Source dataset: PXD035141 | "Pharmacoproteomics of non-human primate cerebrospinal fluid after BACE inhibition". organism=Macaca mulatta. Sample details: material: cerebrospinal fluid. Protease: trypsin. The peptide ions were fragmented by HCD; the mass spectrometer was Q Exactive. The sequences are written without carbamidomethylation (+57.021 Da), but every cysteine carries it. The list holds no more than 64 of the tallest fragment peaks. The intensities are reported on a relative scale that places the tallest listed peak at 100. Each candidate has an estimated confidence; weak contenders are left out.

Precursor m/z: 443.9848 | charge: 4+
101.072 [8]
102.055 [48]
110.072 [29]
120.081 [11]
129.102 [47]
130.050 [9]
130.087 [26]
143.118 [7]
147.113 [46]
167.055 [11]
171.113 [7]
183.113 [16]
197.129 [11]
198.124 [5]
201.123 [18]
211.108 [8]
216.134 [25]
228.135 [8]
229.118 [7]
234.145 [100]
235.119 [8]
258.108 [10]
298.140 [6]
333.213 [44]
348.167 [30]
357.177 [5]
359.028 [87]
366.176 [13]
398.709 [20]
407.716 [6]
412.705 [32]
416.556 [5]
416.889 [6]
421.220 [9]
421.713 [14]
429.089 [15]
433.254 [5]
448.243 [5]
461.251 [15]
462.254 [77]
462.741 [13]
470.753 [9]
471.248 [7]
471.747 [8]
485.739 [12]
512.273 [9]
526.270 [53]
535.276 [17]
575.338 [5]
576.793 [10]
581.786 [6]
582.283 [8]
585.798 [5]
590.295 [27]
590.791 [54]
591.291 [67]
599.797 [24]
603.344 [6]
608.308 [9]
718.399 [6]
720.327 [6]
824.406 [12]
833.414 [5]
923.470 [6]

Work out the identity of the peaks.
y1 = 147.113 | y2 = 234.145 | y3 = 333.213 | y4 = 462.254 | y5 = 575.338 | b2 = 229.118 | b3 = 366.176 | b5 = 608.308 | b7 2+ = 421.713 | b8 2+ = 471.248 | b9 2+ = 535.276 | b10 2+ = 599.797 | y1-H2O = 129.102 | y1-NH3 = 130.087 | y2-H2O = 216.134 | y7-H2O 2+ = 407.716 | b2-H2O = 211.108 | b3-H2O = 348.167 | b4-H2O = 461.251 | b5-H2O = 590.295 | b7-H2O = 824.406 | b7-H2O 2+ = 412.705 | b8-H2O = 923.470 | b9-H2O 2+ = 526.270 | b10-H2O 2+ = 590.791 | b10-NH3 2+ = 591.291 | a1 = 102.055 | a2 = 201.123 | internal VQ = 228.135 | internal PH = 235.119 | internal QE = 258.108 | internal VQE = 357.177 | immonium Q = 101.072 | immonium H = 110.072 | b8 2+ iso1 = 471.747

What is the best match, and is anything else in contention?
EVHLEPHVQEIEVSK
Match confidence: 0.99

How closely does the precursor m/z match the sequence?
With a calculated m/z of 443.9849, the error comes to -0.2 ppm.

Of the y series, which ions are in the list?
y1, y2, y3, y4 and y5.

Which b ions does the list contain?
b2, b3, b5, b7, b8, b9 and b10.

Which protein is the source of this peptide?
Plasminogen (PLG, P12545), residues 642 to 656.